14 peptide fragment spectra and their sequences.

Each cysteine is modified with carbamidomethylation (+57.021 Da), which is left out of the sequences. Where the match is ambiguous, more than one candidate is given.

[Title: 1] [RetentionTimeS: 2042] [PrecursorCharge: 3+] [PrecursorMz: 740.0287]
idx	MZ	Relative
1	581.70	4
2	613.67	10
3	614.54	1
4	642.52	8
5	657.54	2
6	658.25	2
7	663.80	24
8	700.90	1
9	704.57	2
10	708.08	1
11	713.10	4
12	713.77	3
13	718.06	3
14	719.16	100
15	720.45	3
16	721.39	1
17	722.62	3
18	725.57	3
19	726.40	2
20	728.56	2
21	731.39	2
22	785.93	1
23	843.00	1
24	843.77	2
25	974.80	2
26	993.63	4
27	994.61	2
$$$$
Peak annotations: 613.67 is y9^2+ | 663.80 is y15^3+ | 993.63 is b8
Assignment: TEFRDKTDYIM(+15.99)YNPRPR
Conf.: 0.90
Molecular formula: C97H148N28O30S
Error: +0.3 ppm
Protein: ATP-dependent 6-phosphofructokinase (pfk, O15648)
Neutral mass: 2217.064 Da

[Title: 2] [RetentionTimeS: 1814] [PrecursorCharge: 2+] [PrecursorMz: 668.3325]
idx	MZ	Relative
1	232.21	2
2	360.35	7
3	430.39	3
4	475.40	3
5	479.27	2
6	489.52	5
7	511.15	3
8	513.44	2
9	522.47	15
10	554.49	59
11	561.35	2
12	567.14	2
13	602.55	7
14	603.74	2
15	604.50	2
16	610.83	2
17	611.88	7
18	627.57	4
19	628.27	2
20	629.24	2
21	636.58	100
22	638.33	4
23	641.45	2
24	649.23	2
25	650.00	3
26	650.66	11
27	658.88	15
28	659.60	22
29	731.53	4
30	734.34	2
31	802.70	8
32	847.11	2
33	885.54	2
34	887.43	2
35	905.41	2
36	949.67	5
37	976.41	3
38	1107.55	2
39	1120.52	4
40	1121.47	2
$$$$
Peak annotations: 360.35 is y3 | 475.40 is y8^2+ | 489.52 is y4 | 511.15 is y9^2+ | 554.49 is y10^2+ | 602.55 is y5 | 603.74 is y5 13C | 611.88 is y11^2+ | 659.60 is precursor-H2O^2+ | 731.53 is y6 | 802.70 is y7 | 949.67 is y8 | 976.41 is b9
Assignment: IDSAM(+15.99)AELEKGR
Conf.: 0.99
Molecular formula: C54H94N16O21S
Error: +0.3 ppm
Protein: Uncharacterized protein (Tb11.02.4300, Q385C5)
Neutral mass: 1334.650 Da

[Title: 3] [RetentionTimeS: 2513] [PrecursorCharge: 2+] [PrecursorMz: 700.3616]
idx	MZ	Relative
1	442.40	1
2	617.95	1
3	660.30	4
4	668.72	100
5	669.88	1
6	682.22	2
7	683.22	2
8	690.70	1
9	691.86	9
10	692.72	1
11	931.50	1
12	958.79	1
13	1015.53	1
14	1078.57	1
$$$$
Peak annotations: 931.50 is b8 | 1078.57 is b9
Assignment: RVGEQFTLM(+15.99)FR
Conf.: 0.90
Molecular formula: C62H98N18O17S
Error: +0.6 ppm
Protein: Tubulin beta chain (TB927.1.2330, Q4GYY6)
Neutral mass: 1398.709 Da

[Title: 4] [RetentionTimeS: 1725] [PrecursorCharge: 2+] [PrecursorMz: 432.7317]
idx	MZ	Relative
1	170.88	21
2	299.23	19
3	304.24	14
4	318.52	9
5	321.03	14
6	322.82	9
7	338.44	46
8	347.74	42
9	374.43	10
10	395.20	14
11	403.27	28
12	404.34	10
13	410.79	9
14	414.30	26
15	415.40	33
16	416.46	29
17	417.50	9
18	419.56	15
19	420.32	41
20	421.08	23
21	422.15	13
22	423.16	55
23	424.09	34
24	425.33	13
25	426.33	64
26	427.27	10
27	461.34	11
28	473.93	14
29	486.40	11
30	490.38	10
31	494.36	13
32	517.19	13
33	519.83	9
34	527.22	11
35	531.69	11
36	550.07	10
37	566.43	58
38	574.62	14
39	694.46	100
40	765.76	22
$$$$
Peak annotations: 299.23 is b3 | 338.44 is y2 | 347.74 is y5^2+ | 414.30 is b4 | 566.43 is y4 | 694.46 is y5
Assignment: VAQDLYR
Conf.: 0.98
Molecular formula: C38H61N11O12
Error: -1.5 ppm
Neutral mass: 863.449 Da

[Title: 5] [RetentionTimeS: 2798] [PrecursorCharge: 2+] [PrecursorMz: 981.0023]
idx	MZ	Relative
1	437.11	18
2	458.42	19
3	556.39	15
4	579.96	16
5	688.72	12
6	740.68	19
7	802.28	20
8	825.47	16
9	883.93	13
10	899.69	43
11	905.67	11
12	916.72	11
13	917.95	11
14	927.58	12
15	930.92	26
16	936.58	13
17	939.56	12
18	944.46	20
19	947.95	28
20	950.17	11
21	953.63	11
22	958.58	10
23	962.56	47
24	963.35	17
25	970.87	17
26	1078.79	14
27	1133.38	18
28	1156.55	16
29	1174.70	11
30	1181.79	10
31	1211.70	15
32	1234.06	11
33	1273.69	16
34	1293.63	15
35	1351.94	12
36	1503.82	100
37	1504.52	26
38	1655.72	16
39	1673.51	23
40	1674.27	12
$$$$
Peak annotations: 458.42 is b4 | 802.28 is y6 | 899.69 is y7 | 953.63 is y8-NH3 | 1133.38 is y9 | 1293.63 is y10 | 1503.82 is y12 | 1655.72 is b14-H2O
Assignment: VTKEPLCYAPVWNDLR
Conf.: 0.90
Molecular formula: C89H137N23O25S
Error: +1.2 ppm
Protein: Glycerol kinase, glycosomal (GK, Q9NJP9)
Neutral mass: 1959.990 Da

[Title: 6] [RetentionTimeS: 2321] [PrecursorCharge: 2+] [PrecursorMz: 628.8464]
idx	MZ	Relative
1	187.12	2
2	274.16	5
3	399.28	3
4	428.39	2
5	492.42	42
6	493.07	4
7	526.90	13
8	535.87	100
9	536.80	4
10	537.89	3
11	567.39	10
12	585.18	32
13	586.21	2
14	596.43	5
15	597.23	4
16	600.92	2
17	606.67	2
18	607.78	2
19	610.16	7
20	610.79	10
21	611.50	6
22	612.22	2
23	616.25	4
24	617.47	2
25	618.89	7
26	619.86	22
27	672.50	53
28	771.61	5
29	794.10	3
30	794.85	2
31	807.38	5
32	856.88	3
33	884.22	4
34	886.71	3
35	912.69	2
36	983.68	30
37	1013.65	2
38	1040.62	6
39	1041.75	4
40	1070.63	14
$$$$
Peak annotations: 187.12 is b2 | 274.16 is b3 | 492.42 is y9^2+ | 526.90 is y10-H2O^2+ | 535.87 is y10^2+ | 567.39 is b6-H2O | 585.18 is b6 or y11^2+ | 619.86 is precursor-H2O^2+ | 672.50 is y6 | 771.61 is y7 | 886.71 is y8 | 983.68 is y9 | 1070.63 is y10
Assignment: SVSPDVPVSTIR
Conf.: 0.90
Molecular formula: C54H93N15O19
Error: +0.8 ppm
Protein: Inosine-5'-monophosphate dehydrogenase (P50098)
Neutral mass: 1255.678 Da

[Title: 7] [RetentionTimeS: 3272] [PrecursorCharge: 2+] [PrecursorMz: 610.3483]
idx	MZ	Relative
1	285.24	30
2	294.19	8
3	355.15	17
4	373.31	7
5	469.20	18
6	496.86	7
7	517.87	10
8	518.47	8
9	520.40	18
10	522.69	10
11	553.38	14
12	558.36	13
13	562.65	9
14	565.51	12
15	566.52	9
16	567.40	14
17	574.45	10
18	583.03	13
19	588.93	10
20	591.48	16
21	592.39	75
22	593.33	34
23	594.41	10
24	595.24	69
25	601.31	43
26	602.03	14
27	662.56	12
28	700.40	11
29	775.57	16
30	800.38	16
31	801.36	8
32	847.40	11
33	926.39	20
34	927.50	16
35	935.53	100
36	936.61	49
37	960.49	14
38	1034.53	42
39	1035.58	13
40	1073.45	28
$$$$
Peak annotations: 285.24 is b3 | 373.31 is y3 | 517.87 is y9^2+ | 520.40 is y4 | 553.38 is y10^2+ | 558.36 is b5 | 574.45 is y5-NH3 | 591.48 is y5 | 601.31 is precursor-H2O^2+ | 662.56 is y6 | 700.40 is b7 | 775.57 is y7 | 847.40 is b8 | 935.53 is y8 | 936.61 is y8 13C | 960.49 is b9 | 1034.53 is y9 | 1035.58 is y9 13C
Assignment: NAVCLAAFLLK
Conf.: 0.99
Molecular formula: C56H94N14O14S
Error: +2.1 ppm
Protein: Cytoplasmic dynein 2 heavy chain 1 (Tb11.02.0030, Q386R7)
Neutral mass: 1218.682 Da

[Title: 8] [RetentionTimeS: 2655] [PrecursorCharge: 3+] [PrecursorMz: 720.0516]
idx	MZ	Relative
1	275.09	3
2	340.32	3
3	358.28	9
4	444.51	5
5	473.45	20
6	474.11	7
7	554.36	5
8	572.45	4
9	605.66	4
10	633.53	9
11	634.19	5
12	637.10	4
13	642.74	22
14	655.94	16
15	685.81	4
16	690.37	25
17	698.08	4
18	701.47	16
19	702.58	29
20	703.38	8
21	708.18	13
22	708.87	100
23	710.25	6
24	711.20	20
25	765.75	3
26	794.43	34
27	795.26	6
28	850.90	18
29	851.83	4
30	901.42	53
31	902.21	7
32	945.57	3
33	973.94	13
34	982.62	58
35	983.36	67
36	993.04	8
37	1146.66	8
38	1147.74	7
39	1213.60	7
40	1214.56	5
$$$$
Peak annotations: 358.28 is b3 | 473.45 is y7^2+ | 554.36 is b5-H2O | 637.10 is y10^2+ | 701.47 is y11^2+ | 765.75 is y12^2+ | 794.43 is y13^2+ | 850.90 is y14^2+ | 901.42 is y15^2+ | 945.57 is y7 | 973.94 is y16-H2O^2+ or y16-NH3^2+ | 982.62 is y16^2+ | 1213.60 is b11 | 1214.56 is b11 13C
Assignment: GHYTIGKEIVDLCLDRIR
Conf.: 0.99
Molecular formula: C94H156N28O28S
Error: -1.6 ppm
Protein: Tubulin alpha chain (TB927.1.2340, Q4GYY5)
Neutral mass: 2157.133 Da

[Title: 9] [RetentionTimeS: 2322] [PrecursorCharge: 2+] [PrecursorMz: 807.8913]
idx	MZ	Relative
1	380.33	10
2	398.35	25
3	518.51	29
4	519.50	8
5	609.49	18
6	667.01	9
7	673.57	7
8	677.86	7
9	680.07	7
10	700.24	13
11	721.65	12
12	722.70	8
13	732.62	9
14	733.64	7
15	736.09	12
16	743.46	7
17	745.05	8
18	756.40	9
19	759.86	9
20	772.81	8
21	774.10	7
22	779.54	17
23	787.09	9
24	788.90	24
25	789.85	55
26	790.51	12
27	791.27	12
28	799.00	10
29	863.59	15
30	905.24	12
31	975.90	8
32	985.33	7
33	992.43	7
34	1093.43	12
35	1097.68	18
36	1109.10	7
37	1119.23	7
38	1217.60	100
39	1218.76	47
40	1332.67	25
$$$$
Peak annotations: 380.33 is b4-H2O | 398.35 is b4 | 518.51 is y4 | 519.50 is y4 13C | 609.49 is y10^2+ | 667.01 is y11^2+ | 732.62 is y6 | 779.54 is y13^2+ | 799.00 is precursor-H2O^2+ | 863.59 is y7 | 992.43 is y8 | 1097.68 is b10 | 1217.60 is y10 | 1218.76 is y10 13C | 1332.67 is y11
Assignment: GPQDPKEMVDTLER
Conf.: 0.99
Molecular formula: C67H111N19O25S
Error: -2.4 ppm
Protein: ATP-dependent 6-phosphofructokinase (pfk, O15648)
Neutral mass: 1613.768 Da

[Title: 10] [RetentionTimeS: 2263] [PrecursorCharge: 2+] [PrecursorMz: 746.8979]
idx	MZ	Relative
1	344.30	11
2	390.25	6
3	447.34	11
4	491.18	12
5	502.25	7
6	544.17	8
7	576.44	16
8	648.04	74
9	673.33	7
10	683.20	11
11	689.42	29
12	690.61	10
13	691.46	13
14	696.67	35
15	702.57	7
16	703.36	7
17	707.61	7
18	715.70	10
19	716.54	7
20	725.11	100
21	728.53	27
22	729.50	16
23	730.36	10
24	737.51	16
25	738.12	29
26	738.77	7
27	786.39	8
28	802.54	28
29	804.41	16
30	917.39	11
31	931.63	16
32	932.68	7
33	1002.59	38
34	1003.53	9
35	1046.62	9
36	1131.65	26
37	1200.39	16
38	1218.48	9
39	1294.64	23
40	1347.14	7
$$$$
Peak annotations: 344.30 is b3-H2O | 447.34 is y4 | 491.18 is b4 | 502.25 is y9^2+ | 544.17 is b5-H2O | 576.44 is y5 | 648.04 is y11^2+ | 673.33 is b6-H2O | 689.42 is y6 | 690.61 is y6 13C | 691.46 is b6 | 696.67 is y12^2+ | 738.12 is precursor-H2O^2+ | 786.39 is b7-H2O | 802.54 is y7 | 804.41 is b7 | 917.39 is b8 | 931.63 is y8 | 932.68 is y8 13C | 1002.59 is y9 | 1003.53 is y9 13C | 1046.62 is b9 | 1131.65 is y10 | 1218.48 is b11 | 1294.64 is y11
Assignment: TPYEAELIETAKK
Conf.: 0.99
Molecular formula: C67H109N15O23
Error: -0.6 ppm
Protein: Fructose-bisphosphate aldolase, glycosomal (ALD, P07752)
Neutral mass: 1491.781 Da

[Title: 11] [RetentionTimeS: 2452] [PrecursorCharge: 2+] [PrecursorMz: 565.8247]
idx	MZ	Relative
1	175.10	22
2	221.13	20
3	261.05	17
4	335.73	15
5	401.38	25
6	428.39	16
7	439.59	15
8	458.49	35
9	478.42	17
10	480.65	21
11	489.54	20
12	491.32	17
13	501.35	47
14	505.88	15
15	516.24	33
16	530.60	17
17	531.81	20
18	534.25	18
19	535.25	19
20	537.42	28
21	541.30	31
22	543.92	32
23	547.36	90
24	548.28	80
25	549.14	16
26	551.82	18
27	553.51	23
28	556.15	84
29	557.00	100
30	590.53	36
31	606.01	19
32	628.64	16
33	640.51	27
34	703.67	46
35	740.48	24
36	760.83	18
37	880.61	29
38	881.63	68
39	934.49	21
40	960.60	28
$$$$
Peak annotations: 261.05 is y3 | 428.39 is b5 | 491.32 is y5 | 537.42 is y11^2+ | 541.30 is b6 | 557.00 is precursor-H2O^2+ | 590.53 is y6 | 640.51 is b7 | 703.67 is y7 | 960.60 is y10
Assignment: GISGILVTEGGK
Conf.: 0.99
Molecular formula: C49H87N13O17
Error: +0.5 ppm
Protein: Inosine-5'-monophosphate dehydrogenase (P50098)
Neutral mass: 1129.635 Da

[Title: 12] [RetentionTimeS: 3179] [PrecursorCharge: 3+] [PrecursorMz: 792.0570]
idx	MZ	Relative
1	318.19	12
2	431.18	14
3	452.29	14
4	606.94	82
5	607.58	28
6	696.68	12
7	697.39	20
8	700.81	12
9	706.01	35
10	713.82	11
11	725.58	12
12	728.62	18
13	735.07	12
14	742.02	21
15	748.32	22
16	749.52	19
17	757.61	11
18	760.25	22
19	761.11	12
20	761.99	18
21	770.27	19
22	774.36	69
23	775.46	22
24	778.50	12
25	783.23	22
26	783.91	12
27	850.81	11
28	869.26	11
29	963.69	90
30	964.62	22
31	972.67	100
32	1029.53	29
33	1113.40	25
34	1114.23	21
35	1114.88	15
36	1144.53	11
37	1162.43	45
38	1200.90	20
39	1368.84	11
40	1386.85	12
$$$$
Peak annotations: 318.19 is b3 | 431.18 is b4 | 606.94 is y12^2+ | 706.01 is y14^2+ | 761.99 is b15-H2O^2+ | 783.91 is y16-H2O^2+ | 850.81 is y17^2+ | 972.67 is y19^2+ | 1144.53 is b11-H2O | 1162.43 is b11
Assignment: AFVLPFDSSPTPPSPSDLDSAAR
Conf.: 0.90
Molecular formula: C106H160N26O36
Error: +0.1 ppm
Protein: Uncharacterized protein (Tb11.01.2460, Q383L0)
Neutral mass: 2373.149 Da

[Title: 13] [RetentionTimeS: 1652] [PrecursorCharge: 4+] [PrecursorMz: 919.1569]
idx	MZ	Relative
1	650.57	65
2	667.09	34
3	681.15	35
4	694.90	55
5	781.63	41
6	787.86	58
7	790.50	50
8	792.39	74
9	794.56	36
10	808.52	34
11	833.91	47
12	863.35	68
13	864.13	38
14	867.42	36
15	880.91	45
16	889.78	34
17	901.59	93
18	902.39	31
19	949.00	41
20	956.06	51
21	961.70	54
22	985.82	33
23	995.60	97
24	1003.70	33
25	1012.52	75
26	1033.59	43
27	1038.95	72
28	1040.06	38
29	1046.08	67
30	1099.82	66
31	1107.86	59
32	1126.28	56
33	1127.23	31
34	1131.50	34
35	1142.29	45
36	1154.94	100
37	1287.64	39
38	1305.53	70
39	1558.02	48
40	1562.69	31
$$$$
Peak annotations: 792.39 is b7 | 863.35 is b8 | 961.70 is y29^3+ | 995.60 is y18^2+ | 1038.95 is y19^2+ | 1126.28 is y21^2+ | 1154.94 is y22^2+
Assignment: TEYQQAAAANSGSSGSSSTEGQGEQQQQQASGEKKE
Conf.: 0.90
Molecular formula: C144H229N47O66
Error: -0.6 ppm
Protein: Heat shock 70 kDa protein, mitochondrial, putative (Tb06.4F7.750, Q585X3)
Neutral mass: 3672.598 Da

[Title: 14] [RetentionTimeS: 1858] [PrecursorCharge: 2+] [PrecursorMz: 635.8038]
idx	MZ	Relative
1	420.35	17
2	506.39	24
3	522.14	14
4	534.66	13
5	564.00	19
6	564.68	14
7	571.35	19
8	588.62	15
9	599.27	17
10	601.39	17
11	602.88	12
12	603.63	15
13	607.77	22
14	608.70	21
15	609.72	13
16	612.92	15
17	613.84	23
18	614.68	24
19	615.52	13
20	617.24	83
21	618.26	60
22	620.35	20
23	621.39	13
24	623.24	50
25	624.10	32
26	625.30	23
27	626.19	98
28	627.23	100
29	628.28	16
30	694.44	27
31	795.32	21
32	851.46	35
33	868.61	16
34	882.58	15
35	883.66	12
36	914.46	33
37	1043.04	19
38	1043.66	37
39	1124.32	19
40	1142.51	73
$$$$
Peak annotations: 420.35 is y3 | 506.39 is b8^2+ | 627.23 is precursor-H2O^2+ | 851.46 is b7 | 914.46 is y7 | 1043.66 is y8 | 1142.51 is y9
Assignment: KVESYEDCLK
Conf.: 0.99
Molecular formula: C54H87N13O20S
Error: +1.5 ppm
Protein: Kinesin-like protein (Tb06.28P18.680, Q585N4)
Neutral mass: 1269.593 Da

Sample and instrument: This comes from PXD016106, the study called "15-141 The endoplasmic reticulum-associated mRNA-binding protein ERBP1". The sample comes from Trypanosoma brucei. Experimental condition: material: bloodstream-form cells, affinity-purified protein complexes; extract: tandem affinity purification eluate. Digestion of the proteins employed trypsin. How were the spectra acquired? On LTQ Orbitrap, using CID. Fragment tolerance: 0.5 m/z.